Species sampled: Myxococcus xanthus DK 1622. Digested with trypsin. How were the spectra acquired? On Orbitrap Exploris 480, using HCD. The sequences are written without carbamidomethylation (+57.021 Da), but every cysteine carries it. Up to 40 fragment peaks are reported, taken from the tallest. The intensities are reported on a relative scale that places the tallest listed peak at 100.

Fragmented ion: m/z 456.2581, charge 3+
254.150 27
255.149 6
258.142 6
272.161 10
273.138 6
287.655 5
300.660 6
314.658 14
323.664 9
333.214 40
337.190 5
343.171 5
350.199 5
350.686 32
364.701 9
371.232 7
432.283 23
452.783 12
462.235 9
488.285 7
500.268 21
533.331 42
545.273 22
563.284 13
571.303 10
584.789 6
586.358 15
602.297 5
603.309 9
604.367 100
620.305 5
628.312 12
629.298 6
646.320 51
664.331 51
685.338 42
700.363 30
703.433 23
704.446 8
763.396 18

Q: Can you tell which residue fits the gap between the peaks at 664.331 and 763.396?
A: Subtraction gives 99.065, which matches the residue mass of valine (V) (99.068).

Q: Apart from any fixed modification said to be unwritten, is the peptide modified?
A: Negative.

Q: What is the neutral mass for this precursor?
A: That works out to 1365.752 Da: (m/z − 1.00728) × 3.

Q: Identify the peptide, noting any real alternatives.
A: KEGFTTVATVVSK
Match confidence: very strong, 99%

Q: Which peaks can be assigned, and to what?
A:
m/z 333.214: y3
m/z 432.283: y4
m/z 533.331: y5
m/z 604.367: y6
m/z 703.433: y7
m/z 258.142: b2
m/z 462.235: b4
m/z 563.284: b5
m/z 664.331: b6
m/z 763.396: b7
m/z 586.358: y6-18
m/z 545.273: b5-18
m/z 273.138: b5-18^2
m/z 646.320: b6-18
m/z 323.664: b6-18^2
m/z 254.150: TVA-18 internal
m/z 272.161: TVA internal
m/z 371.232: VATV internal